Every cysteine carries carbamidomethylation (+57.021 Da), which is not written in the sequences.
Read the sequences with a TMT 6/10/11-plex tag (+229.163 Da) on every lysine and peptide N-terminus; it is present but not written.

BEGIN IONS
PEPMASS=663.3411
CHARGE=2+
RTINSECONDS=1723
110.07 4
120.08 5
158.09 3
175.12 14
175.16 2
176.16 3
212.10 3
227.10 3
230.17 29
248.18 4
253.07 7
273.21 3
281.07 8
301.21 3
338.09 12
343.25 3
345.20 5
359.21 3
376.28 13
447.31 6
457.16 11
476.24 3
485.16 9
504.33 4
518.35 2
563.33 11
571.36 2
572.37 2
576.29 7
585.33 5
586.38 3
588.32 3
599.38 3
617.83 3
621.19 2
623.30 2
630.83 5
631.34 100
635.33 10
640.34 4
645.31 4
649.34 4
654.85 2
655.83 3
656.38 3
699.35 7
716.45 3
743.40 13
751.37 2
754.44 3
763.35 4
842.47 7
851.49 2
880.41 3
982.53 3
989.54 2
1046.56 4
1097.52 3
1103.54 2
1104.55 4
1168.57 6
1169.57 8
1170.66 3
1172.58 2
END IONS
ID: AM[+15.9949]AEDIFAGR
Estimated confidence: 0.30
Runners-up: other (0.70)
Peak identities:
120.08 → F immonium
158.09 → y1-17
175.12 → y1
230.17 → intact tag
273.21 → a1
301.21 → b1
563.33 → y5
631.34 → precursor-64^2
699.35 → b5-64
763.35 → b5

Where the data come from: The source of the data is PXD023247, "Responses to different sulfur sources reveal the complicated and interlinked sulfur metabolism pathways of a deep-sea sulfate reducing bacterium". The sample originates from Oceanidesulfovibrio marinus. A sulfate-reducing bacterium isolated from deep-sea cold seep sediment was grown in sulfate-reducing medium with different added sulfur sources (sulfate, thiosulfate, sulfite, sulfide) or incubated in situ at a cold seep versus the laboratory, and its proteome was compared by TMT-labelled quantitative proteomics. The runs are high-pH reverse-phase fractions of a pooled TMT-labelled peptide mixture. The sample: run type: fraction series; strain: CS1; material: cells. Digestion enzyme: trypsin. Instrument: Q Exactive Plus (fragmentation by HCD).